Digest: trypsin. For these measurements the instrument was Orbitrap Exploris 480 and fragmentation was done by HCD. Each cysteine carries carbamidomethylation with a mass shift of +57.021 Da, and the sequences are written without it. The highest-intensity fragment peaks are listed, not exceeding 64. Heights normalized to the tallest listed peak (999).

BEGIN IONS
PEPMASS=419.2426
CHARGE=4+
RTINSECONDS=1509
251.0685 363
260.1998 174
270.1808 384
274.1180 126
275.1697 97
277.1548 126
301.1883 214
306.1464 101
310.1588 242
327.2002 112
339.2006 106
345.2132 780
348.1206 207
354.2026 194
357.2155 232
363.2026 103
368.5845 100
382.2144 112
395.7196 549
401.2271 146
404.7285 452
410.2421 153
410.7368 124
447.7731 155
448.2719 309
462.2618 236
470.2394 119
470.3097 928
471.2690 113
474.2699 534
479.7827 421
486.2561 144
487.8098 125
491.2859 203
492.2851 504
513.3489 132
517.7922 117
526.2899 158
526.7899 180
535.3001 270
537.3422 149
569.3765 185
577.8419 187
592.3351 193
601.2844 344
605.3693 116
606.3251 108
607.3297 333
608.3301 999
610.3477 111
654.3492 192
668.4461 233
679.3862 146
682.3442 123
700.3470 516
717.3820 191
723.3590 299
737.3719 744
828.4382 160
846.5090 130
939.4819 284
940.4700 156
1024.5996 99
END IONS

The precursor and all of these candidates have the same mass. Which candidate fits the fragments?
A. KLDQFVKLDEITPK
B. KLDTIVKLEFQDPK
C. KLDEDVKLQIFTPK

The answer is C, KLDEDVKLQIFTPK.

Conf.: 99%
Fragment matches: y3-H2O 327.2002, b3-H2O 339.2006, y3 345.2132, b3 357.2155, b8-H2O 2+ 462.2618, b8 2+ 471.2690, y4-H2O 474.2699, b4 486.2561, y8 2+ 487.8098, y4 492.2851, b9-H2O 2+ 526.2899, b9-NH3 2+ 526.7899, b9 2+ 535.3001, y9 2+ 537.3422, b5 601.2844, y5 605.3693, b6-H2O 682.3442, b6 700.3470, b7 828.4382, y7 846.5090